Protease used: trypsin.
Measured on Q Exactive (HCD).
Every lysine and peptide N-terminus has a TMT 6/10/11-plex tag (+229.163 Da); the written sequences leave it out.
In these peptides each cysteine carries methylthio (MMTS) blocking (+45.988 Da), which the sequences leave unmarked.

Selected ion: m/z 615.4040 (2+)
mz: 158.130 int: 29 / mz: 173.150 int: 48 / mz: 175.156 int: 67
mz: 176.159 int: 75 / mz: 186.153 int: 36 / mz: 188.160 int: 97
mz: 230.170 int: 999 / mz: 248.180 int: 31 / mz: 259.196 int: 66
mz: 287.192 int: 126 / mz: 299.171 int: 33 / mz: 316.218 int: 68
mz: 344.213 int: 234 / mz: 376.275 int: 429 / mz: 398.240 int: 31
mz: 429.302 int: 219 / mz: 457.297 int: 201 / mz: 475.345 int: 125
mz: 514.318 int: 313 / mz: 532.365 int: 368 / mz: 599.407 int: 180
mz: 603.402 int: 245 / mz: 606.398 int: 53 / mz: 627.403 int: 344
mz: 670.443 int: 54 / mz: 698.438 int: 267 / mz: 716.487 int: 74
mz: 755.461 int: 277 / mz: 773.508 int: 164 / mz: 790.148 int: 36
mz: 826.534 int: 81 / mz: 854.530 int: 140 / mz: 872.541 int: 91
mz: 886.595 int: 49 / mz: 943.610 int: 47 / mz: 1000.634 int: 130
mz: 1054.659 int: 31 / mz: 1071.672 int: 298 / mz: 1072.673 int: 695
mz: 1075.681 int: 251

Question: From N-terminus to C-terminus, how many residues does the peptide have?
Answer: Peptide length = 9 residues.

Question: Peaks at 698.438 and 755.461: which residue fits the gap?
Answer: Gap 57.023: glycine (G), residue mass 57.021.

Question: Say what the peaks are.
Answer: 230.170 is cleaved tag | 259.196 is a1 | 287.192 is b1 | 299.171 is internal GLAG | 316.218 is a2 | 344.213 is b2 | 376.275 is y1 | 429.302 is a3 | 457.297 is b3 | 475.345 is y2 | 514.318 is b4 | 532.365 is y3 | 599.407 is a5 | 603.402 is y4 | 606.398 is parent-H2O(2+) | 627.403 is b5 | 670.443 is a6 | 698.438 is b6 | 716.487 is y5 | 755.461 is b7 | 773.508 is y6 | 826.534 is a8 | 854.530 is b8 | 886.595 is y7 | 943.610 is y8

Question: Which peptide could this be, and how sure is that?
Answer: GGLGLAGVK [near certain]

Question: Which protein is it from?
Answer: Cytochrome b-c1 complex subunit 2, mitochondrial (A0A5F9DAK0), residues 242 to 250 (shared; other genes: 2).

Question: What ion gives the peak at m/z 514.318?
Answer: At m/z 514.318: b4, corresponding to the first 4 residues (GGLG), charge 1+.